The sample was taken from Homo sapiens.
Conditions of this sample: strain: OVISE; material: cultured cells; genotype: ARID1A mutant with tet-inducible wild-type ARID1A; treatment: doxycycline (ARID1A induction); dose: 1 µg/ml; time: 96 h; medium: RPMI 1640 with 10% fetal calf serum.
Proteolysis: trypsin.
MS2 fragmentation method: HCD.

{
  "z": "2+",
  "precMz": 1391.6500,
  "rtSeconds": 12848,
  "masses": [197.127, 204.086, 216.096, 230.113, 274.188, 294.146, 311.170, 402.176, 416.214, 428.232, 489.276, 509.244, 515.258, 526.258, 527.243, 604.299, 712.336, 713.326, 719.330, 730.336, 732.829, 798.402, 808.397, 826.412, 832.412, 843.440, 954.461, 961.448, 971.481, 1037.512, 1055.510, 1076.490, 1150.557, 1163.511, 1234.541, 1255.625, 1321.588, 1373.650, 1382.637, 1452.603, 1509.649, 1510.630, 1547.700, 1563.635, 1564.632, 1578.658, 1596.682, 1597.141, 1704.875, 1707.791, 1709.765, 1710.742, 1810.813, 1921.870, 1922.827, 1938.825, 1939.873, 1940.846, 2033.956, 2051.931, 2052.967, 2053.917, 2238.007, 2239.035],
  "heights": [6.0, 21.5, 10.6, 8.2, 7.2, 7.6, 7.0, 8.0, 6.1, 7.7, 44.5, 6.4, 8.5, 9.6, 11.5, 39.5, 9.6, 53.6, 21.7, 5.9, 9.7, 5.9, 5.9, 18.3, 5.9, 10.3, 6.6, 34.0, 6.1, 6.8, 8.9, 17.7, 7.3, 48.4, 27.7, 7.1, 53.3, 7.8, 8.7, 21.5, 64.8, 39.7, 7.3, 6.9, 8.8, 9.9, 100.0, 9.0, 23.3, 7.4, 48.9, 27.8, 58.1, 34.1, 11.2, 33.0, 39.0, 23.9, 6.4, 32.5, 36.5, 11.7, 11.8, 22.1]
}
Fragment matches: 274.188 y2 | 489.276 y4 | 604.299 y5 | 719.330 y6 | 832.412 y7 | 961.448 y8 | 1076.490 y9 | 1163.511 y10 | 1234.541 y11 | 1321.588 y12 | 1452.603 y13 | 1509.649 y14 | 1596.682 y15 | 1709.765 y16 | 1810.813 y17 | 2051.931 y19 | 2238.007 y20 | 230.113 b2 | 416.214 b4 | 843.440 b7 | 971.481 b8 | 1578.658 y15-H2O | 1921.870 y18-NH3 | 2033.956 y19-H2O | 311.170 b3-H2O | 526.258 b5-H2O | 527.243 b5-NH3 | 712.336 b6-H2O | 713.326 b6-NH3 | 826.412 b7-NH3 | 954.461 b8-NH3 | 1055.510 b9-NH3 | 1255.625 b11-NH3 | 1382.637 precursor-NH3++ | 216.096 int. SQ | 402.176 int. SQW | 428.232 int. QWL | 515.258 int. SQWL
Peptide: QTVSQWLQTLSGMSASDELDDSQVR selected as M+1, likely, 65%; alternatively QTVSQWLQ[+0.9840]TLSGMSASDELDDSQVR, unlikely, 25%
Protein: Vacuolar protein sorting-associated protein 28 homolog (VPS28, Q9UK41) | Position in protein: 178-202 | Neutral mass: 2781.285 Da (M+1 peak)